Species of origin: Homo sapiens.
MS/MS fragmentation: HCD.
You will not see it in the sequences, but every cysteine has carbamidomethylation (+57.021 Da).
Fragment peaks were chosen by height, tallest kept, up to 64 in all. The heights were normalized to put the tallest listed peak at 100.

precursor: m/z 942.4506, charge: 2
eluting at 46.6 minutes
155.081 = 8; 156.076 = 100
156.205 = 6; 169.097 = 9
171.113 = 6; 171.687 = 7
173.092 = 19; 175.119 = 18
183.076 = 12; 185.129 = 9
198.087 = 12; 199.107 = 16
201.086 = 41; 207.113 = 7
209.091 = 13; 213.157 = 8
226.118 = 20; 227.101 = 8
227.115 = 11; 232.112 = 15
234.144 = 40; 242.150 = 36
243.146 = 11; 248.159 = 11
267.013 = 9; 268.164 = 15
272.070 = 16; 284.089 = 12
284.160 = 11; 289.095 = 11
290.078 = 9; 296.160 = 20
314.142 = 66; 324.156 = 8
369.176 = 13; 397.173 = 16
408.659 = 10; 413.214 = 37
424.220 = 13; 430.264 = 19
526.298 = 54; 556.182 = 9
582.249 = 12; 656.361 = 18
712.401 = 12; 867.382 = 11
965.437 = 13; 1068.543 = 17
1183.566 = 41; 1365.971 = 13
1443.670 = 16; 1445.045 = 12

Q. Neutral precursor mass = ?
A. With 1.00728 as the proton mass, (m/z − 1.00728) × 2 = 1882.887 Da.

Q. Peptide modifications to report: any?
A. No reportable modification.

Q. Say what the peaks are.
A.
156.08 y1
227.12 y2
314.14 y3
413.21 y4
526.30 y5
712.40 y7
1068.54 y10
1183.57 y11
201.09 b2
183.08 b2-H2O
296.16 b3-H2O
424.22 b4-H2O
173.09 a2
185.13 int AI
213.16 int VL
242.15 int IQ
289.10 int QC

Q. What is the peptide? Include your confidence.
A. EAIQCVDNNQSVLVSAH - 99%

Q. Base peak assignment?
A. Ion y1 is the peak at m/z 156.076: the last residue (H), charge 1+.

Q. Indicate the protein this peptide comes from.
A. Exosome RNA helicase MTR4 (MTREX, P42285), residues 146 to 162.

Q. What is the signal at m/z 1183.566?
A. m/z 1183.566, ion y11, the last 11 residues (DNNQSVLVSAH), charge 1+.